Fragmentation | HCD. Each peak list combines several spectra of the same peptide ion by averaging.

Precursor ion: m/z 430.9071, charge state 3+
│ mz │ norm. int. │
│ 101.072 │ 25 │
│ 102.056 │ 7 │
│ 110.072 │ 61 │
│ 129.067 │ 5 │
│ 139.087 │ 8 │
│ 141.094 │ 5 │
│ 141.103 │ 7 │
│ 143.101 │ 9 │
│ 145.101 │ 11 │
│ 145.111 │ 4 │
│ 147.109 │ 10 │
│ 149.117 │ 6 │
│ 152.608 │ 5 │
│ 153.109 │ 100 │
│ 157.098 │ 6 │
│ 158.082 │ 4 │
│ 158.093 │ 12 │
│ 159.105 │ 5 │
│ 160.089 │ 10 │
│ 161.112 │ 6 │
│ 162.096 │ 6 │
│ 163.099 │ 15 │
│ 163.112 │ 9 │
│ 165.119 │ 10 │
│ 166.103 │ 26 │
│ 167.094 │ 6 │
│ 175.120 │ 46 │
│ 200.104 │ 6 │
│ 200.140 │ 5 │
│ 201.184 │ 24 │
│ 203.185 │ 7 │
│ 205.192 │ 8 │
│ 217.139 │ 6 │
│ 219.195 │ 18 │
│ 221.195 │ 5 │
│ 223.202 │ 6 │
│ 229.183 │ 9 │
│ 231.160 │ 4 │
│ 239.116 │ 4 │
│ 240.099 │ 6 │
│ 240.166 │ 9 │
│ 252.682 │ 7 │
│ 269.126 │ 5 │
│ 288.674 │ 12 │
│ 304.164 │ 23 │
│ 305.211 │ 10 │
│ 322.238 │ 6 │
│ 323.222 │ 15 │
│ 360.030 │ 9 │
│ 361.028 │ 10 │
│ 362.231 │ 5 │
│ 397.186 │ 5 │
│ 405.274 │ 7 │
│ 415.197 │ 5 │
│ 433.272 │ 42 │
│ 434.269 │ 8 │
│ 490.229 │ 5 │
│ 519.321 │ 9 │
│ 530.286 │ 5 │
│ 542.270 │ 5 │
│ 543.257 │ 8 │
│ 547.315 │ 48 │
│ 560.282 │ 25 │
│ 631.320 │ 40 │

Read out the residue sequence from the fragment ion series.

Charge 3+ and m/z 430.9071 put the neutral mass of the precursor at 1289.699 Da.

Reading the y ions from the C-terminus, with water plus a proton (19.018) as the start:
y1 175.120: +156.102 = R
y2 304.164: +129.044 = E
y4 560.282: +256.118 = a mass that would fit Q + Q
y5 631.320: +71.038 = A
What is left from the last y ion to MH+: 659.39 = a gap of unknown composition

Stepping through the b ions from the N-terminus, beginning from a proton (1.007):
b1 433.272: +432.265 = Q with the terminal +304.21
b2 547.315: +114.043 = N

Given the precursor mass, the b ion at 547.315 and the y ion at 631.320 break bonds that are 113.08 apart: L/I

Combined: [iTRAQ8plex]-QNLA{256.118}ER. These steps give only the mass of each gap. Leu and Ile weigh the same, so both are written L.

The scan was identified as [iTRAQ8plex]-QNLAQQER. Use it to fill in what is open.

256.118 = QQ (calculated 256.117)
Peptide mass: 1289.699 Da (calculated).

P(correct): 99%
Annotated peaks: imm. Q = 101.072, imm. E = 102.056, y1-NH3 = 158.093, y1 = 175.120, y2 = 304.164, cleaved tag = 305.211, a1 = 405.274, y3-NH3 = 415.197, b1 = 433.272, b1 isotope = 434.269, a2 = 519.321, b2-NH3 = 530.286, y4-H2O = 542.270, y4-NH3 = 543.257, b2 = 547.315, y4 = 560.282, y5 = 631.320